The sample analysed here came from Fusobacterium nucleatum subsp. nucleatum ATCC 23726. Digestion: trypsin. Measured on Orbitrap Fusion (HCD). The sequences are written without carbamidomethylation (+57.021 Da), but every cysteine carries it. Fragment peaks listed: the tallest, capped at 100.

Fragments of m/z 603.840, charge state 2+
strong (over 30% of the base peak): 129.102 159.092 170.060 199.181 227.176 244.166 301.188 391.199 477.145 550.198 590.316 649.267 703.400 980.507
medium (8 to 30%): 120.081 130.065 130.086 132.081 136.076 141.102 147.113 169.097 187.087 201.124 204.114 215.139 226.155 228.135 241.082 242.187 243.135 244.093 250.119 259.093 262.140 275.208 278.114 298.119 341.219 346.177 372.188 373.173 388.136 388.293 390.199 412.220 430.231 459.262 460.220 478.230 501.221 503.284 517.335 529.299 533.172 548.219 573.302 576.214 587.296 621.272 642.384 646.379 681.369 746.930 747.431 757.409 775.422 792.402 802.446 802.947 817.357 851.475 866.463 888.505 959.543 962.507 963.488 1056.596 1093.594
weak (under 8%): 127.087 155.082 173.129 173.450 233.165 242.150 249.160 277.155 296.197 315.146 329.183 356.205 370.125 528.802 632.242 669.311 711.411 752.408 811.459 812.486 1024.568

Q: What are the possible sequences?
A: ILNYLSLQDK
Probability: 0.99

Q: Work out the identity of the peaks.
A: 129.102 = y1-H2O, 130.086 = y1-NH3, 136.076 = immonium Y, 147.113 = y1, 199.181 = a2, 227.176 = b2, 262.140 = y2, 329.183 = SLQ internal, 341.219 = b3, 372.188 = y3-H2O, 373.173 = y3-NH3, 390.199 = y3, 391.199 = LNY internal, 478.230 = NYLS internal, 503.284 = y4, 590.316 = y5, 703.400 = y6, 866.463 = y7, 963.488 = y8-NH3, 980.507 = y8, 1093.594 = y9
Likely also present: WQAAGRLPDAVIVEGPK (3+), giving 244.166 = y2, 301.188 = y3, 315.146 = b2, 430.231 = y4, 529.299 = y5, 642.384 = y6, 812.486 = y8, 1024.568 = y10